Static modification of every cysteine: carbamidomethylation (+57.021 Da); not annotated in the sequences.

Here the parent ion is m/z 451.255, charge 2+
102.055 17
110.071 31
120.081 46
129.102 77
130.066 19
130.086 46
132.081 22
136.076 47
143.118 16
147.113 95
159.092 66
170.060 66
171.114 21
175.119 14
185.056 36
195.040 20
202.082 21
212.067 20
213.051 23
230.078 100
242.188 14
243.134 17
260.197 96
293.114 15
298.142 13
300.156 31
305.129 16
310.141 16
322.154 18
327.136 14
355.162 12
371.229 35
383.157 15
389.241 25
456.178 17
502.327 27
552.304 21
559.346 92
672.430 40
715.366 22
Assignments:
- b2, 230.078
- y2, 260.197
- y1, 147.113
- y5, 559.346
- y1-H2O, 129.102
- y1-NH3, 130.086
- y6, 672.430
- y3-H2O, 371.229
- internal-GLE, 300.156
- y4, 502.327
- y3, 389.241
- b2-NH3, 213.051
- a2, 202.082
- internal-LG, 171.114
- b2-H2O, 212.067
- internal-LE, 243.134
- imm(E), 102.055
- internal-LG-CO, 143.118
- b4-NH3, 383.157
- y2-H2O, 242.188
Assignment: DNLGLELK
ID confidence: almost certain
Other contenders: none found
Mods: none; Chemical formula: C39H68N10O14; Matched intensity: 61%; Cleavages seen: 6 of 7; Residues whose order the peaks leave open: D1-N2

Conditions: Sample conditions: organism: Plasmodium falciparum; strain: NF54; extract: streptavidin pull-down of biotinylated proteins; method: nanoLC-MS/MS Orbitrap Exploris 480 DDA positive mode. Digestion protease: trypsin. Frag. method: HCD.